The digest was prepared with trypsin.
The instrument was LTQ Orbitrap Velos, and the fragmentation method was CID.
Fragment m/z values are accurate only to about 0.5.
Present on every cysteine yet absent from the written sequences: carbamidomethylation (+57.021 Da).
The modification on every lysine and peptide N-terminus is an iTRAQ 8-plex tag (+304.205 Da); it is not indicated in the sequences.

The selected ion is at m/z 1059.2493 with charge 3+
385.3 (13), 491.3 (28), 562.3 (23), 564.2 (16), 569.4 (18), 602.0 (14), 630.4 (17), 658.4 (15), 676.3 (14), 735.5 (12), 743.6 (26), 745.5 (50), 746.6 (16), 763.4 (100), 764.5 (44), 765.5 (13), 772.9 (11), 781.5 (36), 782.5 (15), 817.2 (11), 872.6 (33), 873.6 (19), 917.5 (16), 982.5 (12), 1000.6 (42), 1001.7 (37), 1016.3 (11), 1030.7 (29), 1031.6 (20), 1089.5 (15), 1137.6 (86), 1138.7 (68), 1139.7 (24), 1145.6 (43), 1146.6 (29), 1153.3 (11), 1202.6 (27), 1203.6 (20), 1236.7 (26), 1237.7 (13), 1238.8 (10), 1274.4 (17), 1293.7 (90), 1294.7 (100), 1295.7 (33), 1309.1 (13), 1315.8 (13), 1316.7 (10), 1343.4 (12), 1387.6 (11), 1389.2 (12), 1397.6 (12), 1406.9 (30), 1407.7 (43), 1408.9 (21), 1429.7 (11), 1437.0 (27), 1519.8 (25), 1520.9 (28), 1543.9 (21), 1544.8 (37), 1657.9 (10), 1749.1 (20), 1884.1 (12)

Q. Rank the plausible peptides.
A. GEAGGSPGLDGLLDLLLGVHQELSSAPLR (0.99)

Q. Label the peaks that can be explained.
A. 385.3 -> y3 | 630.4 -> y6 | 743.6 -> y7 | 872.6 -> y8 | 1000.6 -> y9 | 1137.6 -> y10 | 569.4 -> y10^2+ | 1236.7 -> y11 | 1293.7 -> y12 | 1406.9 -> y13 | 1519.8 -> y14 | 817.2 -> y15^2+ | 1016.3 -> y19^2+ | 1343.4 -> y27^2+ | 1407.7 -> y28^2+ | 491.3 -> b2 | 562.3 -> b3 | 676.3 -> b5 | 763.4 -> b6 | 917.5 -> b8 | 1030.7 -> b9 | 1145.6 -> b10 | 1202.6 -> b11 | 602.0 -> b11^2+ | 1315.8 -> b12 | 1543.9 -> b14 | 982.5 -> y9-H2O | 745.5 -> b6-H2O | 658.4 -> b5-H2O or b12^2+ | 772.9 -> y22^3+ or b14^2+ | 746.6 -> b6-H2O isotope | 764.5 -> b6 isotope | 873.6 -> y8 isotope | 1031.6 -> b9 isotope | 1138.7 -> y10 isotope | 1146.6 -> b10 isotope | 1203.6 -> b11 isotope | 1237.7 -> y11 isotope | 1316.7 -> b12 isotope | 1520.9 -> y14 isotope

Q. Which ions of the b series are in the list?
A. b2, b3, b5, b6, b8, b9, b10, b11, b12 and b14.

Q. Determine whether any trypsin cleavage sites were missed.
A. No, none.

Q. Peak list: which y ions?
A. y3, y6, y7, y8, y9, y10, y11, y12, y13, y14, y15, y19, y27 and y28.

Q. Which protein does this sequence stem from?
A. non-specific serine/threonine protein kinase (Cdc42bpg, D3Z837, Rattus norvegicus), residues 14 to 42.